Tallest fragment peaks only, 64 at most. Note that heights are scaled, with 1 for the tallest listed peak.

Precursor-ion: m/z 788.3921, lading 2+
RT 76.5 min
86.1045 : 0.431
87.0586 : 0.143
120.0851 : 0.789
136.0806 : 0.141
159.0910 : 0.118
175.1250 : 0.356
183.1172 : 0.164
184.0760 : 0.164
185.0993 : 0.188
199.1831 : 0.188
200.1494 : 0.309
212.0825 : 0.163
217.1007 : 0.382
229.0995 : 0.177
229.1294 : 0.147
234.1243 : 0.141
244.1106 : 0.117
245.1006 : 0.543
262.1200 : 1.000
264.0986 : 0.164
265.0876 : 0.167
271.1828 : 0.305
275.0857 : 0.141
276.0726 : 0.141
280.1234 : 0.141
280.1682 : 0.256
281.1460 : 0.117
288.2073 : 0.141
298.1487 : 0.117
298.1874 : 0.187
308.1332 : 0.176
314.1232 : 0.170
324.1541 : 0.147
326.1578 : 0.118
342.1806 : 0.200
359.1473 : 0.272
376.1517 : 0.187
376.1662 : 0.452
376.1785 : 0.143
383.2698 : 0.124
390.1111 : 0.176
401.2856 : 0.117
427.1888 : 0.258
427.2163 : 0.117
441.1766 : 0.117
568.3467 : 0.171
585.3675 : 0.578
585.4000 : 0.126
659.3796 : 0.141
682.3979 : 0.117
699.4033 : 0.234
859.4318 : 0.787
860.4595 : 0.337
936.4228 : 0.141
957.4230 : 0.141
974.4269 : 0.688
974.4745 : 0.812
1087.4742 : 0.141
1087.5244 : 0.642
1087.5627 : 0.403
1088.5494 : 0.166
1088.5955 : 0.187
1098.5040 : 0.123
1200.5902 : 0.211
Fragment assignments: [(175.1250, "y1 +R"), (288.2073, "y2 +I"), (401.2856, "y3 +I"), (585.3675, "y5 +PS"), (699.4033, "y6 +N"), (859.4318, "y7 +C[Carbamidomethyl]"), (974.4745, "y8 +D"), (1087.5627, "y9 +I"), (262.1200, "b2 +FN"), (376.1662, "b3 +N"), (271.1828, "y2-NH3"), (568.3467, "y5-NH3"), (682.3979, "y6-NH3"), (957.4230, "y8-NH3"), (244.1106, "b2-H2O"), (245.1006, "b2-NH3"), (359.1473, "b3-NH3"), (974.4269, "b8-NH3"), (120.0851, "a1"), (234.1243, "a2"), (275.0857, "C[Carbamidomethyl]N internal"), (342.1806, "NNL internal"), (390.1111, "DC[Carbamidomethyl]N internal"), (87.0586, "immonium N"), (1088.5494, "y9 iso1")]
Suggested sequence: FNNLIDC[Carbamidomethyl]NPSIIR
Confidence in the match: almost certain, 99%
Other candidates: none
Modifications: carbamidomethylation on C7
Molecular formula: C68H110N20O21S
Theoretical neutral mass: 1574.7875 Da
Mass error: -11.3 ppm
Explained intensity: 55%
Bond coverage: 10 of 12
Protein: Glycine--tRNA ligase beta subunit (glyS, A0A1A9HF59)
Location: 555-567
Neutral mass: 1574.770 Da
Order taken from the database: F1-N2, P9-S10

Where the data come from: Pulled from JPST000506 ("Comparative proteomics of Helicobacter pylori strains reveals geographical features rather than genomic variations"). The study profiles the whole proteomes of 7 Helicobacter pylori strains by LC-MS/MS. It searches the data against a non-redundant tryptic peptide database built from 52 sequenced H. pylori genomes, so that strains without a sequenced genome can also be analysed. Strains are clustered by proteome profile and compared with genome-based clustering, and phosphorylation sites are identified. Experimental condition: organism: Helicobacter pylori. Digest: trypsin.